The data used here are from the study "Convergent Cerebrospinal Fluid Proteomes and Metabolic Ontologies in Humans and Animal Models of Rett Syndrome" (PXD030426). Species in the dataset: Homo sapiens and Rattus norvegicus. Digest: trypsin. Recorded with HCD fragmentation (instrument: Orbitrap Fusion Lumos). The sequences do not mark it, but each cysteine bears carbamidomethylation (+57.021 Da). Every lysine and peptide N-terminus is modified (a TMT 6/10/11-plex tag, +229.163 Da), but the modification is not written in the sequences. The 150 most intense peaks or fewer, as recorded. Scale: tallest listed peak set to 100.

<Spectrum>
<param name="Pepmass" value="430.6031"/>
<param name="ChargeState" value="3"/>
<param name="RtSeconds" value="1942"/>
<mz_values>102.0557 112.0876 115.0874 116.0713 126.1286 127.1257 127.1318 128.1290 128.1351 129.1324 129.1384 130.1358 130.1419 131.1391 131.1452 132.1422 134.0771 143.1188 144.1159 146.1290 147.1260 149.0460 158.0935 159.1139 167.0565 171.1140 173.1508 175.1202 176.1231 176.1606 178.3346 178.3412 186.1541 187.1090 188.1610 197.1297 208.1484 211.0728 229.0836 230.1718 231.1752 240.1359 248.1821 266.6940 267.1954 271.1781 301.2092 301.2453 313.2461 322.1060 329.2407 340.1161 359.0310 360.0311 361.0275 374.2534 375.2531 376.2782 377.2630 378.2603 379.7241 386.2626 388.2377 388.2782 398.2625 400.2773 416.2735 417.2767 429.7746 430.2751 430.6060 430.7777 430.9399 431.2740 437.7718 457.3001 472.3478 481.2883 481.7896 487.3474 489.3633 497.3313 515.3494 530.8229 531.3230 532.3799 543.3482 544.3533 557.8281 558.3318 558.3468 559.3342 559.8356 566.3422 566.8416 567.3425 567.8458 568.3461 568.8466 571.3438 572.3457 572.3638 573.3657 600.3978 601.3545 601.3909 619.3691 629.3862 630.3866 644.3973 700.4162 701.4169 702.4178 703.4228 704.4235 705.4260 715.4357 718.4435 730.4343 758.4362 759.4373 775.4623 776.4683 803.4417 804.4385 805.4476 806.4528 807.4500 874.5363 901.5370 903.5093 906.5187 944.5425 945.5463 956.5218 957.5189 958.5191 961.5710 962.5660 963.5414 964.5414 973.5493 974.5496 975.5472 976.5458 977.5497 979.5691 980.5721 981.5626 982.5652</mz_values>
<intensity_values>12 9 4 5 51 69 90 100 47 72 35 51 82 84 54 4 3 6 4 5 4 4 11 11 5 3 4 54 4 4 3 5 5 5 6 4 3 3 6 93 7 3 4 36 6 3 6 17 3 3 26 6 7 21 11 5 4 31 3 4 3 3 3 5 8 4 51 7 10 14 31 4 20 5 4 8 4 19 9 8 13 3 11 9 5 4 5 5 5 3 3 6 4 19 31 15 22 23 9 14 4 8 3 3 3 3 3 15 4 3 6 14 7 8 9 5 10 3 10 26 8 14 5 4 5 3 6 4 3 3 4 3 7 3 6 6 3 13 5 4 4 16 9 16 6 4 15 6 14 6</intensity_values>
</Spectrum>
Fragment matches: 102.0557 = imm E, 112.0876 = imm R-NH3, 126.1286 = reporter, 127.1257 = reporter, 127.1318 = reporter, 128.1290 = reporter, 128.1351 = reporter, 129.1324 = reporter, 129.1384 = reporter, 130.1358 = reporter, 130.1419 = reporter, 131.1391 = reporter, 131.1452 = reporter, 132.1422 = reporter M+1, 158.0935 = y_1-NH3, 175.1202 = y_1, 176.1231 = y_1 M+1, 230.1718 = cleaved tag, 231.1752 = cleaved tag M+1, 266.6940 = y_2^2, 267.1954 = y_2^2 M+1, 301.2453 = a_1, 329.2407 = b_1, 379.7241 = y_5-NH3^2, 388.2377 = y_5^2, 388.2782 = a_2, 398.2625 = b_2-H2O, 416.2735 = b_2, 417.2767 = b_2 M+1, 430.6060 = prec^3, 430.9399 = prec^3 M+1, 431.2740 = prec^3 M+2, 437.7718 = y_6^2, 481.2883 = y_7^2, 481.7896 = y_7^2 M+1, 487.3474 = a_3, 497.3313 = b_3-H2O, 532.3799 = y_2, 558.3468 = b_7^2, 572.3638 = b_4, 573.3657 = b_4 M+1, 601.3545 = GGEK internal, 601.3909 = a_5, 629.3862 = b_5, 630.3866 = b_5 M+1, 644.3973 = y_3-NH3, 701.4169 = y_4-NH3, 702.4178 = y_4-NH3 M+1, 718.4435 = y_4, 730.4343 = a_6, 758.4362 = b_6, 759.4373 = b_6 M+1, 775.4623 = y_5, 776.4683 = y_5 M+1, 874.5363 = y_6, 944.5425 = y_7-NH3, 945.5463 = y_7-NH3 M+1, 961.5710 = y_7, 962.5660 = y_7 M+1
Hits:
- VSVGGEKR, high
Chemical formula: C50[13C]8H102N14[15N]2O16
Calculated monoisotopic mass: 1288.7869 Da
Share of listed intensity explained: 67%